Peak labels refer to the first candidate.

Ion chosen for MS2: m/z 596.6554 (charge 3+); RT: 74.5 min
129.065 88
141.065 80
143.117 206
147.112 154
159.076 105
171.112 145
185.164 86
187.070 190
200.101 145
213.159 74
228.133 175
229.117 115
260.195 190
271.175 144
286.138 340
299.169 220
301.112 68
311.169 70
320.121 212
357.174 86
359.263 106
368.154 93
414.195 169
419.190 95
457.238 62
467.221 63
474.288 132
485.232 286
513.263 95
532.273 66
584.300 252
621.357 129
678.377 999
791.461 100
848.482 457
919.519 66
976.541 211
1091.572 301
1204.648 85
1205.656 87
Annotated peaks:
m/z 129.065: internal-AG
m/z 143.117: internal-VA-CO
m/z 147.112: y1
m/z 159.076: a2
m/z 171.112: internal-VA
m/z 185.164: internal-VI-CO
m/z 187.070: b2
m/z 200.101: internal-AGA
m/z 213.159: internal-VI
m/z 228.133: internal-VAG
m/z 229.117: internal-ID
m/z 260.195: y2
m/z 286.138: b3
m/z 299.169: internal-VAGA
m/z 301.112: internal-DGAG
m/z 320.121: internal-GFD
m/z 357.174: b4
m/z 359.263: y3
m/z 414.195: b5
m/z 419.190: internal-GFDV
m/z 457.238: a6
m/z 467.221: b6-H2O
m/z 474.288: y4
m/z 485.232: b6
m/z 584.300: b7
m/z 621.357: y5
m/z 678.377: y6
m/z 791.461: y7
m/z 848.482: y8
m/z 919.519: y9
m/z 976.541: y10
m/z 1091.572: y11
m/z 1204.648: y12
m/z 1205.656: y12+i
Suggested sequence: ADVAGAVIDGAGLGFDVLK
Confidence: 0.99
PTMs: none
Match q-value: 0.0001
Neutral mass: 1786.944 Da

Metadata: The origin of the sample is Actinia fragacea. Experimental condition: extract: SDT buffer protein extract, trypsin digest. The sample was digested using trypsin. Data were collected with HCD fragmentation on Q Exactive HF.